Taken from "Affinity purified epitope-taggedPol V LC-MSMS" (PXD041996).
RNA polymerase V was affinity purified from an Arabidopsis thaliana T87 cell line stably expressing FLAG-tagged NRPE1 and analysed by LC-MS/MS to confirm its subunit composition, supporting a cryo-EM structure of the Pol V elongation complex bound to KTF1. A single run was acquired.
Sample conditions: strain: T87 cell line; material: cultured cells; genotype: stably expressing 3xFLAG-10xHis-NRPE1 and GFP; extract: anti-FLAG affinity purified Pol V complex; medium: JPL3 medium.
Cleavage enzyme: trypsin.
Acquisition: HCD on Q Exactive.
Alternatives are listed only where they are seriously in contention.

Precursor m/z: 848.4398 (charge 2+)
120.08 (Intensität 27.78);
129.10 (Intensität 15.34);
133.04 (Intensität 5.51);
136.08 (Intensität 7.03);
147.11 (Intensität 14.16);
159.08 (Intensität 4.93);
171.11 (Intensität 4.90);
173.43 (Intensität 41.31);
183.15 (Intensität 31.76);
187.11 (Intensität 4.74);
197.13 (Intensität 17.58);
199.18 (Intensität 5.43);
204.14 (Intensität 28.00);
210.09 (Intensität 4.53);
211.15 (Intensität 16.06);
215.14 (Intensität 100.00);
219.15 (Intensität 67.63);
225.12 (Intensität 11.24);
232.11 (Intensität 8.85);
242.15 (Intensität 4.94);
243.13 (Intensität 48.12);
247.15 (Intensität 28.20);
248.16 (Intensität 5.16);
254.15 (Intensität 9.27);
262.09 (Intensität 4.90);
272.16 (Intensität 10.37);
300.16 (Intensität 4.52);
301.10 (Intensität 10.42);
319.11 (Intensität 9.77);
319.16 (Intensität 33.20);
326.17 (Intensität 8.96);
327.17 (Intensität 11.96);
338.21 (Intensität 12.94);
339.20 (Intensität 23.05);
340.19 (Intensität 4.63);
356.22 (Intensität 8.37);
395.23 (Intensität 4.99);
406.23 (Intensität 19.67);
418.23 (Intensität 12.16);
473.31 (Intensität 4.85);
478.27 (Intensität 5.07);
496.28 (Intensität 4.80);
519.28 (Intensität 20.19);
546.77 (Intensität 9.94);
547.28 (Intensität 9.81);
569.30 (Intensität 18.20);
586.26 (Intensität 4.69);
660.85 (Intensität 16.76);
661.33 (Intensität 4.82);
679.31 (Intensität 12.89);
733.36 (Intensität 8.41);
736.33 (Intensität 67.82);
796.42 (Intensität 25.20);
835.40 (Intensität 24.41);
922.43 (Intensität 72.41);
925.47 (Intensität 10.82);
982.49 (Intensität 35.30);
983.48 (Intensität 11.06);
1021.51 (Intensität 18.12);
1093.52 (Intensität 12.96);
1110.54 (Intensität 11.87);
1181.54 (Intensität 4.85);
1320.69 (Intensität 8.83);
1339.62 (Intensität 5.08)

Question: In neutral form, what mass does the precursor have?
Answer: Using (m/z − 1.00728) × 2, the mass is 1694.865 Da.

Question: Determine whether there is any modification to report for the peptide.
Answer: Modifications to report: none.

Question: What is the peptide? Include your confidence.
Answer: FVEPIQGEGGIYSATK
Confidence: very high, 99%

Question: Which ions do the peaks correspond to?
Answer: y1+ +K at 147.11, y2+ +T at 248.16, y4+ +SA at 406.23, y5+ +Y at 569.30, y8+ +GGI at 796.42, y9+ +E at 925.47, y10+ +G at 982.49, y11+ +Q at 1110.54, y13+ +PI at 1320.69, y13++ at 660.85, b2+ +FV at 247.15, y1-H2O+ at 129.10, y11-NH3+ at 1093.52, y11-H2O++ at 546.77, a2+ at 219.15, internal VEP at 326.17, internal PIQ at 339.20, internal EPI at 340.19, imm F at 120.08, imm Y at 136.08